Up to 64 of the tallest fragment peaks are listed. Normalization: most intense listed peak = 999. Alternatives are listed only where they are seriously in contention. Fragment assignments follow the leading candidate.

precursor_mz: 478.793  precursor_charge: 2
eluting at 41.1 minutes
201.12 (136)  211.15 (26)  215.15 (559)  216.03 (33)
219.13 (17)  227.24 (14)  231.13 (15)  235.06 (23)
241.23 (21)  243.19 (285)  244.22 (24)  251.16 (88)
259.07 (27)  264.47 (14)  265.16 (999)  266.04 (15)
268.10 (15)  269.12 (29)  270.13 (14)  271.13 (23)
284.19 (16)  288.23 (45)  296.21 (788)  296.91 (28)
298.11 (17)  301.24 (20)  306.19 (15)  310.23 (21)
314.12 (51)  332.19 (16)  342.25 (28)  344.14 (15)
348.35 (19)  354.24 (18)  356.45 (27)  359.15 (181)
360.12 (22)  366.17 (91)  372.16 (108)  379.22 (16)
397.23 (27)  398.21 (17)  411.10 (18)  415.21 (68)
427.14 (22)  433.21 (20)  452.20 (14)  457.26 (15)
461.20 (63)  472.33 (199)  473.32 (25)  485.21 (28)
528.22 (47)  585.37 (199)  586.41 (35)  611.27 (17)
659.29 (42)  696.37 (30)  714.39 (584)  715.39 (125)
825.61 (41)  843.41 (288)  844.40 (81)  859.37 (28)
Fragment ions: 288.23 is y2 +IR; 359.15 is y3 +A; 472.33 is y4 +I; 585.37 is y5 +L; 714.39 is y6 +E; 843.41 is y7 +E; 243.19 is b2 +IE; 372.16 is b3 +E; 485.21 is b4 +L; 271.13 is y2-NH3; 342.25 is y3-NH3; 696.37 is y6-H2O; 215.15 is a2; 360.12 is y3 M+1; 473.32 is y4 M+1; 586.41 is y5 M+1; 715.39 is y6 M+1; 844.40 is y7 M+1
Assignment: IEELIAIR
Probability: 0.99
Theoretical neutral mass: 955.5702 Da; Intensity explained: 48%; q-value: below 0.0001; Protein match: N-acetyldiaminopimelate deacetylase (ykuR, O34916); Protein's organism: Bacillus subtilis; Residues whose order the peaks leave open: I7-R8

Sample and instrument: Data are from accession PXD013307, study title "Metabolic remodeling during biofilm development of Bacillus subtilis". The sample was obtained from Bacillus subtilis subsp. subtilis NCIB 3610 = ATCC 6051 = DSM 10. Cell pellets lysed in 6 M guanidine HCl with heating, methanol precipitation, reduction/alkylation (TCEP/CAA) in urea, overnight trypsin digestion, Strata-X desalting; peptides analysed by nanoLC-MS/MS on Orbitrap instruments. The enzyme used for digestion was trypsin. How were the ions fragmented? By HCD. The fragment scans are low resolution (about ±0.5 m/z).